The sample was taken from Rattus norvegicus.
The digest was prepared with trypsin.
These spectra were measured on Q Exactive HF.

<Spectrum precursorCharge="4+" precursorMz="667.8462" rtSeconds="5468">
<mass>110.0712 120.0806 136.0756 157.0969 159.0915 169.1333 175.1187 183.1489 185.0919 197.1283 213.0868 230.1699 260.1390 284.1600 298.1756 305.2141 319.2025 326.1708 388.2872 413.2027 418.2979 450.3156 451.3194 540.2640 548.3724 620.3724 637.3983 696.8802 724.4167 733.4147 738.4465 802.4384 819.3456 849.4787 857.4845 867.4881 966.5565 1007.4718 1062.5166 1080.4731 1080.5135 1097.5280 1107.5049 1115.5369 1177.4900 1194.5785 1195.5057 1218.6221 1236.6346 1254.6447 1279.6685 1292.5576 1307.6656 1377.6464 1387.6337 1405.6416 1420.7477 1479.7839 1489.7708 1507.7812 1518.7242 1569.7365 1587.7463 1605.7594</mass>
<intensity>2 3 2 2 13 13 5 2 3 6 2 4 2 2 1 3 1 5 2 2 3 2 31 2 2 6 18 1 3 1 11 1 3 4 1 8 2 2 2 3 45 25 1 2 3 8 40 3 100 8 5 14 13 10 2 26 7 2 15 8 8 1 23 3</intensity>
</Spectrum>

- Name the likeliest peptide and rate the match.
  (+304.21)-HRGS(+79.97)EEDPLLSPVETWK(+304.21), probability 99%

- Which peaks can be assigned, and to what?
  b7	1195.5057
y1	451.3194
b9	1405.6416
b7-H3PO4	1097.5280
b11-H2O	1587.7463
y2	637.3983
b8	1292.5576
b9-H3PO4	1307.6656
imm W	159.0915
internal PV-CO	169.1333
y3	738.4465
a9	1377.6464
b11-H3PO4	1507.7812
b10	1518.7242
b8-H3PO4	1194.5785
y4	867.4881
b10-H3PO4	1420.7477
internal PV	197.1283
y2-NH3	620.3724
internal DPL	326.1708
y4-H2O	849.4787
internal SP	185.0919
b7-H2O	1177.4900
b6	1080.4731
b11	1605.7594
whole tag	305.2141
b4-H3PO4	724.4167
imm H	110.0712
internal SPVE	413.2027
internal DP	213.0868
b9-H2O	1387.6337
internal SP-CO	157.0969
y5	966.5565
internal SPV	284.1600
y2++	319.2025
internal LSP	298.1756